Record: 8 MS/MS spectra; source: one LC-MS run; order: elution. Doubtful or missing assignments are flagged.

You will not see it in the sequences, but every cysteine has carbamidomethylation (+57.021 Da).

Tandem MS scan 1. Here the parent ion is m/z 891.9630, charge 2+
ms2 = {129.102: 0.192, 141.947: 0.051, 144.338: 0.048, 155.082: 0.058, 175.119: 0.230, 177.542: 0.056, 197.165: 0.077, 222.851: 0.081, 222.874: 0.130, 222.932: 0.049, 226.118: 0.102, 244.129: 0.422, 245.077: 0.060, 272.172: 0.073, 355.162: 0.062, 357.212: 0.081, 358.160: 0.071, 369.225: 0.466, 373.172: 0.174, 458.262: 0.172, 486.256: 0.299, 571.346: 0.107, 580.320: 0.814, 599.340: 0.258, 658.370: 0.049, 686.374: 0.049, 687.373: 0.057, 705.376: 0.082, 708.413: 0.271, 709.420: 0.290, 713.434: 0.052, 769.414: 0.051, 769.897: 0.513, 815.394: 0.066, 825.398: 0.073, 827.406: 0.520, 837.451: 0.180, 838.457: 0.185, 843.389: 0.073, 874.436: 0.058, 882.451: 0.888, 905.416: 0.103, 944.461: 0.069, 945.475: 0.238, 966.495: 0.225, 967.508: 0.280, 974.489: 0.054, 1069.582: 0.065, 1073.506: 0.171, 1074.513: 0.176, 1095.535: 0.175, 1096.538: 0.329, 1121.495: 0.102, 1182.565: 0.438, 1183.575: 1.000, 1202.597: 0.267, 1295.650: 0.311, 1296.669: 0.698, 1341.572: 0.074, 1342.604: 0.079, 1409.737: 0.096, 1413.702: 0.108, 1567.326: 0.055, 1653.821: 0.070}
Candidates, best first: {"KDEILSEEEKPNPPR isolated at M+2": "secure"}
Matched peaks: 175.119 (y1+) | 226.118 (b2-H2O+) | 244.129 (b2+) | 245.077 (internal DE) | 272.172 (y2+) | 355.162 (b3-H2O+) | 358.160 (internal DEI) | 369.225 (y3+) | 373.172 (b3+) | 458.262 (a4+) | 486.256 (b4+) | 571.346 (a5+) | 580.320 (y5+) | 599.340 (b5+) | 686.374 (b6+) | 687.373 (b6+ M+1) | 708.413 (y6+) | 709.420 (y6+ M+1) | 837.451 (y7+) | 838.457 (y7+ M+1) | 882.451 (parent-NH3++) | 944.461 (b8+) | 966.495 (y8+) | 1073.506 (b9+) | 1074.513 (b9+ M+1) | 1095.535 (y9+) | 1096.538 (y9+ M+1) | 1182.565 (y10+) | 1183.575 (b10-H2O+) | 1295.650 (y11+)

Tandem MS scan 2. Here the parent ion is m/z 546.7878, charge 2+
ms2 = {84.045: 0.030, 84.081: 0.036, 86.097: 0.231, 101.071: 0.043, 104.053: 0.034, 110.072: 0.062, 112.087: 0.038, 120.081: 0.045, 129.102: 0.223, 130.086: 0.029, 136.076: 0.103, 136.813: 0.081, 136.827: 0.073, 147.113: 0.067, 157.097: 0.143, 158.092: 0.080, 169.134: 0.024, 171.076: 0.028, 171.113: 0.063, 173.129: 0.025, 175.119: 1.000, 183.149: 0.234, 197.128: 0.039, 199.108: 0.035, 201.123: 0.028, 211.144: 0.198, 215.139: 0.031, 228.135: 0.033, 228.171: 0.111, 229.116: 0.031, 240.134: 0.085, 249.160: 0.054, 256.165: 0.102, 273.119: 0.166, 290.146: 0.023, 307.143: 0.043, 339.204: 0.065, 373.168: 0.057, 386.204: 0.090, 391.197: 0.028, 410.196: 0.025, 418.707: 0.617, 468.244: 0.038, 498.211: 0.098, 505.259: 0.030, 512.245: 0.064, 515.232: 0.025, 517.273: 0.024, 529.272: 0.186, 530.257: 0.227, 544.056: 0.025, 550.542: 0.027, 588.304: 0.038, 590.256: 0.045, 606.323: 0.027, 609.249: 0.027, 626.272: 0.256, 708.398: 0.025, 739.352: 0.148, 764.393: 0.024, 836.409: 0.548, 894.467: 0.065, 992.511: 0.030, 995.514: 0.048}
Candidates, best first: {"VGVPLQYCR isolated at M+1": "secure"}
Matched peaks: 84.045 (imm Q-NH3) | 86.097 (imm L/I) | 101.071 (imm Q) | 112.087 (imm R-NH3) | 129.102 (a2+) | 136.076 (imm Y) | 157.097 (b2+) | 158.092 (y1-NH3+) | 169.134 (internal VP-CO) | 175.119 (y1+) | 183.149 (internal PL-CO) | 197.128 (internal VP) | 211.144 (internal PL) | 228.171 (a3+) | 256.165 (b3+) | 339.204 (internal PLQ) | 410.196 (y6-NH3++) | 418.707 (y6++) | 468.244 (y7++) | 498.211 (y3+) | 609.249 (y4-NH3+) | 626.272 (y4+) | 739.352 (y5+) | 836.409 (y6+)

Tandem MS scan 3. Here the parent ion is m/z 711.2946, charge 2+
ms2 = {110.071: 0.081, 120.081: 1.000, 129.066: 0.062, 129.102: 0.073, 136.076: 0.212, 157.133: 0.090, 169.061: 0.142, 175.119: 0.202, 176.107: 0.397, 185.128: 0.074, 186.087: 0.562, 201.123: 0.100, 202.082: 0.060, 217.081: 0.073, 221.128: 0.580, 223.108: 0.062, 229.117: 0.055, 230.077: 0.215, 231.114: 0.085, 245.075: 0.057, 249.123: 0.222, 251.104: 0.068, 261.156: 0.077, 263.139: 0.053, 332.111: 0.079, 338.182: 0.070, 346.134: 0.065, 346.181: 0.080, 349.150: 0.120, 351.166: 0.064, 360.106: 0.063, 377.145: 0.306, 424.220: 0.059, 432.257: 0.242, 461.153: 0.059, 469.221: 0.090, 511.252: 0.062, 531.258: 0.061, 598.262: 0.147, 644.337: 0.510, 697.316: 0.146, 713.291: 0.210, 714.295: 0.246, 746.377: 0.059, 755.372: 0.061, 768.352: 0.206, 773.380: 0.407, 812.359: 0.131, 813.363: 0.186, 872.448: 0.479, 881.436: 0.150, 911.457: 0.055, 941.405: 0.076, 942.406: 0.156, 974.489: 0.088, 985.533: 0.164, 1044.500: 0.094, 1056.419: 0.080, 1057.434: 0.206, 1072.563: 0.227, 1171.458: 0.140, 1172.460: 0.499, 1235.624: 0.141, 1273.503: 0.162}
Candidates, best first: {"FTDDEVDEMYR isolated at M+2": "secure"}
Matched peaks: 120.081 (imm F) | 136.076 (imm Y) | 175.119 (y1+) | 221.128 (a2+) | 231.114 (b2-H2O+) | 249.123 (b2+) | 332.111 (internal TDD) | 338.182 (y2+) | 360.106 (internal DDE) | 461.153 (internal TDDE) | 469.221 (y3+) | 598.262 (y4+) | 713.291 (y5+) | 714.295 (y5+ M+1) | 812.359 (y6+) | 813.363 (y6+ M+1) | 941.405 (y7+) | 942.406 (y7+ M+1) | 1056.419 (y8+) | 1171.458 (y9+) | 1172.460 (y9+ M+1)

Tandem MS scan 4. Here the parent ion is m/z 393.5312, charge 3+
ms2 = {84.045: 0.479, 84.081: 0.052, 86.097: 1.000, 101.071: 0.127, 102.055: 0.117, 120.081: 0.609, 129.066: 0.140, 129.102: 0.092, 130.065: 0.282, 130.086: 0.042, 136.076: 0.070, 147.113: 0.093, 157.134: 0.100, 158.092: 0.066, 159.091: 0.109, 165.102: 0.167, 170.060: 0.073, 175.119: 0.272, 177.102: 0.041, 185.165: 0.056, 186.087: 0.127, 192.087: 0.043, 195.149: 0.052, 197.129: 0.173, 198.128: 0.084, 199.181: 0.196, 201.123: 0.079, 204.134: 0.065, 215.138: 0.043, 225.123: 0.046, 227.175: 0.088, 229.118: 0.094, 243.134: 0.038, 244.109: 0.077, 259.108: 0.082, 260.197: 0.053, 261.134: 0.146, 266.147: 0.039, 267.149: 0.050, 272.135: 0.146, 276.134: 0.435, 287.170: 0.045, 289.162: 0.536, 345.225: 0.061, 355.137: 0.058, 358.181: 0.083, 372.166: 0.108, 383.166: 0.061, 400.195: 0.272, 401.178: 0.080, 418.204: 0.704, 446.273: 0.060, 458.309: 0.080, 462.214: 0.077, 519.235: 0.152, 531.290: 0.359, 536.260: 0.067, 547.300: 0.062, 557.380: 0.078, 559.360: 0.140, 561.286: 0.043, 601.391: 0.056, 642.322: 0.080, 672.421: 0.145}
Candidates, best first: {"FQWGQLENR isolated at M+1": "secure"}
Matched peaks: 84.045 (imm E-H2O) | 86.097 (imm L/I) | 101.071 (imm Q) | 102.055 (imm E) | 120.081 (imm F) | 158.092 (y1-NH3+) | 159.091 (imm W) | 175.119 (y1+) | 186.087 (internal GQ) | 215.138 (internal LE-CO) | 225.123 (internal LE-H2O) | 243.134 (internal LE) | 244.109 (internal WG) | 259.108 (b2-NH3+) | 266.147 (y4++) | 272.135 (y2-NH3+) | 276.134 (b2+) | 289.162 (y2+) | 372.166 (internal QWG) | 400.195 (y3-H2O+) | 401.178 (y3-NH3+) | 418.204 (y3+) | 462.214 (b3+) | 519.235 (b4+) | 531.290 (y4+) | 642.322 (y5-NH3+)

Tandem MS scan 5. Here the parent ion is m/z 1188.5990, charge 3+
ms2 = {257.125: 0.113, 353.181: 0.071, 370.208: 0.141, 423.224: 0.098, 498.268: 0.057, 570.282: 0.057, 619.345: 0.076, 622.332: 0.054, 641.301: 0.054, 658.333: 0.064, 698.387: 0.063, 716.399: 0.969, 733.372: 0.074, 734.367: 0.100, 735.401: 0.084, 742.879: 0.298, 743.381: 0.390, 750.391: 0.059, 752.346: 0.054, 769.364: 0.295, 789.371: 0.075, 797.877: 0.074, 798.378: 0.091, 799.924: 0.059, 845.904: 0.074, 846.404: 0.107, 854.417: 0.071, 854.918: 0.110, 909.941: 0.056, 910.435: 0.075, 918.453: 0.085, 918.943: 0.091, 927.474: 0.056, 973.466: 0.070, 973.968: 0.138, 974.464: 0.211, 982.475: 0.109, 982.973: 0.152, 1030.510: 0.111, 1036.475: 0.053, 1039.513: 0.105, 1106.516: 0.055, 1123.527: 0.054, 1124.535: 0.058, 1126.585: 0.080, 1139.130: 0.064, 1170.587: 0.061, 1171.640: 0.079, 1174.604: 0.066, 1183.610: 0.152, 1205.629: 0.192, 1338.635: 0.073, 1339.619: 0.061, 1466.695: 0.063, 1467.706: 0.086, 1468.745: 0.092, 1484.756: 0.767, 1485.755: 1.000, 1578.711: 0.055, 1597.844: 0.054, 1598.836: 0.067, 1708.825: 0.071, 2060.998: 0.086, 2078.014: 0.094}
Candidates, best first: {"QVTGHVQGGQMSQQQLQQIPGFGPNAQPPVFEK isolated at M+3": "outside chance", "QVTGHVQGGQMSQQQ[Deamidated]LQQIPGFGPNAQPPVFEK isolated at M+2": "outside chance", "QVTGHVQGGQMSQQQLQ[Deamidated]QIPGFGPNAQPPVFEK isolated at M+2": "outside chance", "QVTGHVQGGQMSQQQLQQ[Deamidated]IPGFGPNAQPPVFEK isolated at M+2": "outside chance"}
Matched peaks under the best match: 257.125 (internal QQ) | 370.208 (internal QQL) | 423.224 (y3+) | 498.268 (internal QQQL) | 619.345 (y5+) | 622.332 (b6+) | 698.387 (y6-H2O+) | 716.399 (y6+) | 733.372 (b7-NH3+) | 734.367 (y14-NH3++) | 742.879 (y14++) | 743.381 (y14++ M+1) | 750.391 (b7+) | 789.371 (b15-NH3++) | 797.877 (b15++) | 798.378 (b15++ M+1) | 845.904 (b16-NH3++) | 846.404 (b16-NH3++ M+1) | 854.417 (b16++) | 854.918 (b16++ M+1) | 909.941 (b17-NH3++) | 910.435 (b17-NH3++ M+1) | 918.453 (b17++) | 927.474 (y17++) | 973.466 (b18-H2O++) | 973.968 (b18-NH3++) | 974.464 (b18-NH3++ M+1) | 982.475 (b18++) | 982.973 (b18++ M+1) | 1030.510 (b19-NH3++) | 1106.516 (b11-NH3+) | 1123.527 (b11+) | 1124.535 (b11+ M+1) | 1126.585 (y10+) | 1183.610 (y11+) | 1338.635 (b13+) | 1466.695 (b14+) | 1467.706 (b14+ M+1) | 1484.756 (y14+) | 1485.755 (y14+ M+1) | 1597.844 (y15+) | 1598.836 (y15+ M+1)

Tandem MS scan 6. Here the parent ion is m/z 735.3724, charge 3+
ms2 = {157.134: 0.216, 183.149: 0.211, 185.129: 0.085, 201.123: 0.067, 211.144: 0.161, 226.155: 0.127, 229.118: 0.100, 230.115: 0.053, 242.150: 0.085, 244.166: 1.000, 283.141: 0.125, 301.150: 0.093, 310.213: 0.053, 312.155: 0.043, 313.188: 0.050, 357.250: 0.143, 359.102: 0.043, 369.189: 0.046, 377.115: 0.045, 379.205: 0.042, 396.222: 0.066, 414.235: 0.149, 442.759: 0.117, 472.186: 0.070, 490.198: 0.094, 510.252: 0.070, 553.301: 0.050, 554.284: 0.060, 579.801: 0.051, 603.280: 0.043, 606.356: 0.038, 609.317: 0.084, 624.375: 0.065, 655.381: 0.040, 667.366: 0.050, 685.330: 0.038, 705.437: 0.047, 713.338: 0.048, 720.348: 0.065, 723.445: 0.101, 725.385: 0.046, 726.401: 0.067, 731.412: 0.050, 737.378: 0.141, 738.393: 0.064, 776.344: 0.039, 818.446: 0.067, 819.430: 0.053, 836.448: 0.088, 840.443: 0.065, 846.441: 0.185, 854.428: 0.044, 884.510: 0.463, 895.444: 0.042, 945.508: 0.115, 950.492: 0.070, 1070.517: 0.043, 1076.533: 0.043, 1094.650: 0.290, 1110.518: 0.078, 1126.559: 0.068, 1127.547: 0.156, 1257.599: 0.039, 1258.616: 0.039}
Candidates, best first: {"AIGATPIVGGECMVDCTLIPK isolated at M+2": "secure"}
Matched peaks: 157.134 (a2+) | 185.129 (b2+) | 226.155 (y2-H2O+) | 230.115 (internal GAT) | 242.150 (b3+) | 244.166 (y2+) | 310.213 (internal PIV) | 313.188 (b4+) | 357.250 (y3+) | 359.102 (internal DCT-H2O) | 377.115 (internal DCT) | 396.222 (b5-H2O+) | 414.235 (b5+) | 490.198 (internal DCTL) | 553.301 (internal PIVGGE) | 606.356 (b7-H2O+) | 624.375 (b7+) | 705.437 (b8-H2O+) | 723.445 (b8+) | 731.412 (y6+) | 846.441 (y7+) | 945.508 (y8+) | 1126.559 (b12+) | 1257.599 (b13+)

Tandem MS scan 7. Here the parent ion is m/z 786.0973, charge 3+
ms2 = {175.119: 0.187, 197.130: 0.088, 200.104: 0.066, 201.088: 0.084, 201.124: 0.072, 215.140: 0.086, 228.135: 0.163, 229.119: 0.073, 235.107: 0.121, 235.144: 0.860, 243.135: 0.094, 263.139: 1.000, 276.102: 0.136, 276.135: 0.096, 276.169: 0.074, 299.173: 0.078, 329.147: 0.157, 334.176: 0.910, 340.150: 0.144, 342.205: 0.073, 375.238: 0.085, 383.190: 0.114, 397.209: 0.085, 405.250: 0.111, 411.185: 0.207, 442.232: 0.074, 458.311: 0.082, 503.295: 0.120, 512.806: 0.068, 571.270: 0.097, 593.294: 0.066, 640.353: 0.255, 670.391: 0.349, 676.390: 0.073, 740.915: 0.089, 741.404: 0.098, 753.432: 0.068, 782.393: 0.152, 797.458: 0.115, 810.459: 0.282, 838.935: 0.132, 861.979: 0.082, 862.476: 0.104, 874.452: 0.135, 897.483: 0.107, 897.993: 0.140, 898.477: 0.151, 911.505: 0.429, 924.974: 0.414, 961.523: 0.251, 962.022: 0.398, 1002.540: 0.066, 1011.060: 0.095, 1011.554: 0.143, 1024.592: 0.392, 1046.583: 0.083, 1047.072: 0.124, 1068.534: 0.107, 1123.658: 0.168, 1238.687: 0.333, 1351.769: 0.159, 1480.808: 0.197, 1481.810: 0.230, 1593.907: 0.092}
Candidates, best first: {"VYAVGAAEIELDVLTGLHQVTR isolated at M+2": "secure"}
Matched peaks: 175.119 (y1+) | 197.130 (internal LT-H2O) | 200.104 (internal GAA) | 201.088 (internal AE) | 201.124 (internal VT) | 215.140 (internal LT) | 228.135 (internal QV) | 229.119 (internal LD) | 235.107 (internal YA) | 235.144 (a2+) | 243.135 (internal EI) | 263.139 (b2+) | 276.169 (y2+) | 299.173 (internal AVGA) | 329.147 (internal GAAE) | 334.176 (b3+) | 375.238 (y3+) | 503.295 (y4+) | 512.806 (y9++) | 640.353 (y5+) | 676.390 (y12++) | 740.915 (y13++) | 753.432 (y6+) | 797.458 (y14++) | 810.459 (y7+) | 861.979 (y15++) | 862.476 (y15++ M+1) | 874.452 (b9+) | 897.483 (y16++) | 911.505 (y8+) | 961.523 (y18++) | 962.022 (y18++ M+1) | 1002.540 (y19-NH3++) | 1011.060 (y19++) | 1011.554 (y19++ M+1) | 1024.592 (y9+) | 1046.583 (y20++) | 1123.658 (y10+) | 1238.687 (y11+) | 1351.769 (y12+) | 1480.808 (y13+) | 1481.810 (y13+ M+1) | 1593.907 (y14+)

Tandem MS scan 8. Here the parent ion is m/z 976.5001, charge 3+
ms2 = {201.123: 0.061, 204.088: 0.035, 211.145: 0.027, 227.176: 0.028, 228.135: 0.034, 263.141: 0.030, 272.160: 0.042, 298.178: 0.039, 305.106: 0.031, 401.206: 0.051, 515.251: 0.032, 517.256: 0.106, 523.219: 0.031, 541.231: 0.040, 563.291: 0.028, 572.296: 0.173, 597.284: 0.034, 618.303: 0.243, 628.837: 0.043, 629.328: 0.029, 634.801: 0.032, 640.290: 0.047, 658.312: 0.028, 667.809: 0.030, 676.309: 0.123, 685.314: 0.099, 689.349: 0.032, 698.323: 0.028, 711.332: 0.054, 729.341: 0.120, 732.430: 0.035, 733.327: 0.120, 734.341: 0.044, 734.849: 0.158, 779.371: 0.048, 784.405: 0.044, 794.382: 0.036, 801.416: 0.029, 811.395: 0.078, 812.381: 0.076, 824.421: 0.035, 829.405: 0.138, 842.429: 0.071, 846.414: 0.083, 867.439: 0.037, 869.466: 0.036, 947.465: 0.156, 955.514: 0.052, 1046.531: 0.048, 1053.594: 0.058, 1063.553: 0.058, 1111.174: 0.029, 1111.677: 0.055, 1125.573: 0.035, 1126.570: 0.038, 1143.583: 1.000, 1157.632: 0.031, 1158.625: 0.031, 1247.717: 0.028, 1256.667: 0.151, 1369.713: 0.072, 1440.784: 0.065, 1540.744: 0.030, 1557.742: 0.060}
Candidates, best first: {"SLAENGSGLPDGSTTVAILPVTLDTPMNR isolated at M+1": "secure"}
Matched peaks: 201.123 (b2+) | 211.145 (internal LP) | 227.176 (internal IL) | 272.160 (b3+) | 298.178 (internal PVT) | 401.206 (b4+) | 515.251 (b5+) | 517.256 (y4+) | 563.291 (y10-H2O++) | 572.296 (y10++) | 618.303 (y5+) | 628.837 (y11++) | 733.327 (y6+) | 801.416 (a9+) | 811.395 (b9-H2O+) | 812.381 (b9-NH3+) | 829.405 (b9+) | 846.414 (y7+) | 947.465 (y8+) | 1046.531 (y9+) | 1125.573 (y10-H2O+) | 1126.570 (y10-H2O+ M+1) | 1143.583 (y10+) | 1256.667 (y11+) | 1440.784 (y13+) | 1557.742 (b17+)

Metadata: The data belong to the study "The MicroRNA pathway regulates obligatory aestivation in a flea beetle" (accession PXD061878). In terms of species, the sample is from Psylliodes chrysocephalus. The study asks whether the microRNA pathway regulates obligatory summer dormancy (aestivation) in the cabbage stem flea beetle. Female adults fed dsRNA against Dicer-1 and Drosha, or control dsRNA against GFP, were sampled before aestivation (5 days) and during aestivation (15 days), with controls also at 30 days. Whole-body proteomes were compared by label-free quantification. Whole bodies of four females pooled, urea/thiourea extraction, chloroform/methanol precipitation, trypsin digestion in RapiGest, C18 StageTip cleanup; nano-LC reversed phase on Q Exactive HF, data-dependent top-10 HCD, label-free quantification in MaxQuant. Experimental condition: material: whole body, adult females (pool of 4). The digestion used trypsin. Tandem mass spectra were obtained by HCD.